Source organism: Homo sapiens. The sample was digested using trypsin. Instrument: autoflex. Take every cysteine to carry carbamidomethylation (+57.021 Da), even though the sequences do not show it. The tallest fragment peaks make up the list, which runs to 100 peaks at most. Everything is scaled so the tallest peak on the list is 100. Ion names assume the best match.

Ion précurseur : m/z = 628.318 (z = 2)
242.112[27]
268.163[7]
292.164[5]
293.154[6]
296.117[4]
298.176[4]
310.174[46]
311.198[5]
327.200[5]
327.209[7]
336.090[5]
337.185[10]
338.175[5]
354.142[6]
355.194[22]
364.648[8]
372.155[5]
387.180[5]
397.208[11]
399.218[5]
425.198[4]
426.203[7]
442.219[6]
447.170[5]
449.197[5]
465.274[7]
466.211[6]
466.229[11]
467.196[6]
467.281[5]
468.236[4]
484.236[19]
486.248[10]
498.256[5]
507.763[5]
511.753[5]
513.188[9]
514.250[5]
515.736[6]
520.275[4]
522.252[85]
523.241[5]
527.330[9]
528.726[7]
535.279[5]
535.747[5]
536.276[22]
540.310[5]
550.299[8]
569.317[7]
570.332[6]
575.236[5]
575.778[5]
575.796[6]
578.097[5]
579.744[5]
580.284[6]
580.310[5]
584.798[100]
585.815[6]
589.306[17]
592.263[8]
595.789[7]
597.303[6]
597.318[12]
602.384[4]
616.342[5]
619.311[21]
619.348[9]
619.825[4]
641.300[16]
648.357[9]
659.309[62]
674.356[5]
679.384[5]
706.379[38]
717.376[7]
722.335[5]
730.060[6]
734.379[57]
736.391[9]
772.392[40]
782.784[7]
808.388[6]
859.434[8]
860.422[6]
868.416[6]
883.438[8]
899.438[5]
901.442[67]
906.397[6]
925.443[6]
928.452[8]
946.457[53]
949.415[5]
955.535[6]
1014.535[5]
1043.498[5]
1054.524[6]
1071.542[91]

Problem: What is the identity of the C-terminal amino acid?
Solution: That is lysine (K).

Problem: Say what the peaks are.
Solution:
  242.112 b3
  268.163 int PGL
  292.164 y2-H2O
  310.174 y2
  327.200 a4
  337.185 b4-H2O
  355.194 b4
  397.208 int PGLE
  425.198 y3
  442.219 y7-H2O^2
  466.229 b5-H2O
  484.236 b5
  507.763 y8^2
  522.252 y4
  536.276 y9^2
  575.796 y10-H2O^2
  584.798 y10^2
  597.318 b6
  619.311 p-H2O^2
  641.300 y5-H2O
  659.309 y5
  706.379 a7
  734.379 b7
  772.392 y6
  901.442 y7
  928.452 b9-H2O
  946.457 b9
  1054.524 y9-NH3
  1071.542 y9

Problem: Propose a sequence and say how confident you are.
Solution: SPGLELHPDYK
Confidence in the match: confident

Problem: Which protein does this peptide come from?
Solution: Deoxynucleoside triphosphate triphosphohydrolase SAMHD1 (SAMHD1, Q9Y3Z3), residues 33 to 43.

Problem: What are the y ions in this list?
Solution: y2, y3, y4, y5, y6, y7, y8, y9 and y10.